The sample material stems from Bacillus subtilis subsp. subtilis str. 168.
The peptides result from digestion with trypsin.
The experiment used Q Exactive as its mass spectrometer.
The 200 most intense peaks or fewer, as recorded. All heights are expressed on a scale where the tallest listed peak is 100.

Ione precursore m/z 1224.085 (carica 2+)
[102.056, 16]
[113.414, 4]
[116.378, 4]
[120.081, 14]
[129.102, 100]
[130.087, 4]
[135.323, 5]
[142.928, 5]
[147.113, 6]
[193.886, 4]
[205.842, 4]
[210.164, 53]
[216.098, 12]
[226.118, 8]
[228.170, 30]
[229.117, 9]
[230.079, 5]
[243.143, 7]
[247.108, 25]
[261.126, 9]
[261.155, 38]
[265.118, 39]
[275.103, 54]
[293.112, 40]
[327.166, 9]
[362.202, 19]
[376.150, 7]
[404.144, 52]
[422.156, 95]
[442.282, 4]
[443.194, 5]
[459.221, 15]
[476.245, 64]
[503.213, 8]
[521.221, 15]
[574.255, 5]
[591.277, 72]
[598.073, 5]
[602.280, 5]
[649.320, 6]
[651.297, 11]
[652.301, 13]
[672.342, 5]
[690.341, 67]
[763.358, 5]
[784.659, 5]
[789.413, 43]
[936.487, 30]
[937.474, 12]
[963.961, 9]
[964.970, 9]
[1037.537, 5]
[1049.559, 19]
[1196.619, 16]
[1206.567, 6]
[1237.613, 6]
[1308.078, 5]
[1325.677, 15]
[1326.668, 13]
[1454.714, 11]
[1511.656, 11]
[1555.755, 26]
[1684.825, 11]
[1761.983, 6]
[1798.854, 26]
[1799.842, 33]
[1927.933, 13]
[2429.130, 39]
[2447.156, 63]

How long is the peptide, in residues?
It has 20 residues.

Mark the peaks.
- 102.056: a1
- 120.081: imm. F
- 129.102: y1-H2O
- 130.087: y1-NH3
- 147.113: y1
- 216.098: internal NT
- 228.170: internal VK
- 229.117: internal EV
- 230.079: internal DN
- 243.143: y2-H2O
- 261.155: y2
- 265.118: a2
- 275.103: b2-H2O
- 293.112: b2
- 362.202: y3
- 404.144: b3-H2O
- 422.156: b3
- 459.221: y4-NH3
- 476.245: y4
- 503.213: b4-H2O
- 521.221: b4
- 574.255: y5-NH3
- 591.277: y5
- 649.320: b5
- 672.342: y6-H2O
- 690.341: y6
- 763.358: b6
- 789.413: y7
- 936.487: y8
- 963.961: y16++
- 1049.559: y9
- 1196.619: y10
- 1325.677: y11
- 1454.714: y12
- 1555.755: y13
- 1684.825: y14
- 1798.854: y15
- 1799.842: y15 iso1
- 2447.156: p

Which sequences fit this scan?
{"EYEVKNETEEFLFVVDNTNK": "almost certain"}

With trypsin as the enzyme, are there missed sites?
1 in total, after K5.

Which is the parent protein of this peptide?
Uncharacterized protein YozC (yozC, O31848), residues 36 to 55.

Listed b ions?
b2, b3, b4, b5 and b6.